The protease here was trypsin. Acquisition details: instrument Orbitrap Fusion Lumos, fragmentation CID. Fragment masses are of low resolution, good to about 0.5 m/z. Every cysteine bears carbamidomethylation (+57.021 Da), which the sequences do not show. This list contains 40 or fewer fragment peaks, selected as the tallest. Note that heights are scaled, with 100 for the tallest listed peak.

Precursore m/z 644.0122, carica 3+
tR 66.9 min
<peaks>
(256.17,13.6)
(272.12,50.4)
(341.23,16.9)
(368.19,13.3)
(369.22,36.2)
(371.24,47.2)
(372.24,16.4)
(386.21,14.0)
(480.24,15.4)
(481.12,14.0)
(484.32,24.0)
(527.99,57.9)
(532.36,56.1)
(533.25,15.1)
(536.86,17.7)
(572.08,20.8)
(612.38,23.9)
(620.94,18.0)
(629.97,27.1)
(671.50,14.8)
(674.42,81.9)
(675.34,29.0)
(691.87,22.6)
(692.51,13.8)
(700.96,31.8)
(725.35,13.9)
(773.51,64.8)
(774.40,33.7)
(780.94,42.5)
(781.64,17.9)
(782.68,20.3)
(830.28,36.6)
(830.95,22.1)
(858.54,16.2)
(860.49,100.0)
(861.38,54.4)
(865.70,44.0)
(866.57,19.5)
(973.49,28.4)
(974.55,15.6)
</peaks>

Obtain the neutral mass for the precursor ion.
The m/z less the proton mass (1.00728), all multiplied by 3, is 1929.015 Da.

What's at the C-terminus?
It is arginine (R).

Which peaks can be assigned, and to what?
- y2, 272.12
- b4-H2O, 368.19
- y3, 371.24
- y3 iso1, 372.24
- b4, 386.21
- y4, 484.32
- y5, 612.38
- y6, 725.35
- b14²⁺, 830.28

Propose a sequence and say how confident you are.
NATVWVQDYQLQLVPR
Posterior probability: 99%